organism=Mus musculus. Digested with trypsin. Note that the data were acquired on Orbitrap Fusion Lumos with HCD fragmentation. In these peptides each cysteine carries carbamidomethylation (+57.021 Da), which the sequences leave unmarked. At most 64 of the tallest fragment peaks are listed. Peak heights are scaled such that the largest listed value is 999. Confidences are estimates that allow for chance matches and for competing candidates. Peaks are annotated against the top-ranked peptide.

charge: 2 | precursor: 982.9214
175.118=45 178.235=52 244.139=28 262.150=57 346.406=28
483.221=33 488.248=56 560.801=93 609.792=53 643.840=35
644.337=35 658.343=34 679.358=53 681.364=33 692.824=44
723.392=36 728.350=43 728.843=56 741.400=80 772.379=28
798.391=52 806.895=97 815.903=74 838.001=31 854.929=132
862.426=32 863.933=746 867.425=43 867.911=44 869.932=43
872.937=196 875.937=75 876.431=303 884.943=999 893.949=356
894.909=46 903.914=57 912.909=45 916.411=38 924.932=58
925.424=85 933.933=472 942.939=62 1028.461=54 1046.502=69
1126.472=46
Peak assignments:
175.118: y_1
244.139: y_2-H2O
262.150: y_2
483.221: b_6
488.248: y_4
560.801: y_10-H3PO4(2+)
609.792: y_10(2+)
644.337: y_5
692.824: y_12-H3PO4(2+)
723.392: y_6-H2O
728.350: y_13-H3PO4(2+)
741.400: y_6
933.933: precursor-H3PO4(2+)
1126.472: b_12-H3PO4
Assignment: GGPAEAPS[Phospho]PRGS[Phospho]PRPESR - 90%
Modified residues: phosphorylation on S8 and phosphorylation on S12
Chemical formula: C74H123N27O32P2
Precursor mass error: -1.0 ppm
Cleavages seen: 7 of 17
From protein: Transmembrane protein 245 (Tmem245, B1AZA5)
Residues: 5-22
Species: Mus musculus
Neutral mass: 1963.828 Da
Order not fixed by the main ion series: G1-A6, P7-S8, P9-S12, P15-E16